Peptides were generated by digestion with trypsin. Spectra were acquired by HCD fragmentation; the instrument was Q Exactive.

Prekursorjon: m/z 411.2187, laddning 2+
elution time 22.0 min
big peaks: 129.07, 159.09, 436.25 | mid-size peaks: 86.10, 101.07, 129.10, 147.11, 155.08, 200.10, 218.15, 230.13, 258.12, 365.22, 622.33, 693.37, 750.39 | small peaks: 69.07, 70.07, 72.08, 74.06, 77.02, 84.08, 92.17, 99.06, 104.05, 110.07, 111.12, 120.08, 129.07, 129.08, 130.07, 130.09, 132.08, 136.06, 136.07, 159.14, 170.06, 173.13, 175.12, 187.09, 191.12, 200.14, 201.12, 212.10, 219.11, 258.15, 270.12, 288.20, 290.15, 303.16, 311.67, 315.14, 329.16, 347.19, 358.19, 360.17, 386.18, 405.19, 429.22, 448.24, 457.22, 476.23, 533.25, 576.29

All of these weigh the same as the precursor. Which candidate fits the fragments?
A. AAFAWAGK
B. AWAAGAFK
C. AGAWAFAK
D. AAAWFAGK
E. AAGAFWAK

Option C. The number of matched b and y ions is 3 for A, 6 for B, 13 for C, 2 for D and 6 for E.

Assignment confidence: 0.99
Identified fragments: 84.08 [immonium K-NH3]; 101.07 [a2]; 120.08 [immonium F]; 129.07 [b2]; 129.10 [y1-H2O]; 130.09 [y1-NH3]; 147.11 [y1]; 159.09 [immonium W]; 191.12 [internal-AF-CO]; 200.10 [b3]; 200.14 [y2-H2O]; 201.12 [y2-NH3]; 218.15 [y2]; 219.11 [internal-AF]; 230.13 [internal-AW-CO]; 258.12 [internal-AW]; 290.15 [internal-AFA]; 303.16 [y5-NH3++]; 311.67 [y5++]; 315.14 [internal-GAW]; 329.16 [internal-AWA]; 347.19 [y6++]; 358.19 [a4]; 365.22 [y3]; 386.18 [b4]; 405.19 [internal-WAF]; 429.22 [a5]; 436.25 [y4]; 457.22 [b5]; 476.23 [internal-AWAF]; 622.33 [y5]; 693.37 [y6]; 750.39 [y7]